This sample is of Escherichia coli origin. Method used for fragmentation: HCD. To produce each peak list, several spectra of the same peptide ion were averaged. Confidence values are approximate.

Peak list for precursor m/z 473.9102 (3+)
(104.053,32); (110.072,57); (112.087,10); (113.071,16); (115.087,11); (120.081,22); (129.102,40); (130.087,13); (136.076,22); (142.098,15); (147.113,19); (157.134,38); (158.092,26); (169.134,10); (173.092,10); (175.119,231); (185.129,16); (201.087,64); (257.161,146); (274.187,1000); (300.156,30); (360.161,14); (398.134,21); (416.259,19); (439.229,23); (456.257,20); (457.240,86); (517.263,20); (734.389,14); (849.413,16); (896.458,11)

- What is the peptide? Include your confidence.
  ALMAHDDLHAAVR, probability 0.99

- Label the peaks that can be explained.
  - M immonium, 104.05
- H immonium, 110.07
- R-NH3 immonium, 112.09
- a2, 157.13
- y1-NH3, 158.09
- y1, 175.12
- b2, 185.13
- y2-NH3, 257.16
- y2, 274.19
- y4, 416.26
- y9++, 517.26
- y8, 896.46